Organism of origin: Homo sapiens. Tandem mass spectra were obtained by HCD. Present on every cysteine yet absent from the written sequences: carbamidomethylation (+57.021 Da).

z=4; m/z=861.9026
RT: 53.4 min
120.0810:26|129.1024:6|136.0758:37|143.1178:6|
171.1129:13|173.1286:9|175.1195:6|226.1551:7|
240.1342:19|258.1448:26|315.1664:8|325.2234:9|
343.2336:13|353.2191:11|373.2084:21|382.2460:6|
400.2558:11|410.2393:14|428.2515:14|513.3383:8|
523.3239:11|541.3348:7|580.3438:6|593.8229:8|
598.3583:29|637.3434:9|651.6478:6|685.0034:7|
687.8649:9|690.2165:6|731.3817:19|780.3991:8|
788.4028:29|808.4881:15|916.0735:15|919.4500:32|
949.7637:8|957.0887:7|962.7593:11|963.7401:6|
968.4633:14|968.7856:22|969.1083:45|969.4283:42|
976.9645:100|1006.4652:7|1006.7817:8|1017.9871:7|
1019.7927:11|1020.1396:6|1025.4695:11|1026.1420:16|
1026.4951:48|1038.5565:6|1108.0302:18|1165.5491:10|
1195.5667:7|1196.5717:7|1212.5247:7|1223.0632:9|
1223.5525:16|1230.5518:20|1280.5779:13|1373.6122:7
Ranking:
#1 IGSLGLGTGEDDDYVDDFN(deam)STSHRSEKSEISI (0.90)
Modified residues: deamidation on N19 | Precursor mass error: +9.4 ppm | Intensity explained: 58% | Bonds covered: 14 of 31 | Source protein: Centrosomal protein 43 (CEP43, O95684) | Location: 324-355 | Species: Homo sapiens | Stretches of unproven order: I1-G2, G9-E10, D17-I32
Peaks accounted for: 919.45 y(16)²⁺, 976.96 y(17)²⁺, 651.65 y(17)³⁺, 1026.50 y(18)²⁺, 1108.03 y(19)²⁺, 1165.55 y(20)²⁺, 1223.06 y(21)²⁺, 1280.58 y(22)²⁺, 1373.61 y(24)²⁺, 916.07 y(24)³⁺, 949.76 y(25)³⁺, 1006.47 y(27)³⁺, 1025.47 y(28)³⁺, 171.11 b(2), 258.14 b(3), 428.25 b(5), 541.33 b(6), 598.36 b(7), 1230.55 b(13), 788.40 y(7)-NH3, 1017.99 y(18)-NH3²⁺, 240.13 b(3)-H2O, 353.22 b(4)-H2O, 410.24 b(5)-H2O, 523.32 b(6)-H2O, 580.34 b(7)-H2O, 1212.52 b(13)-H2O, 143.12 a(2), 120.08 imm(F), 136.08 imm(Y)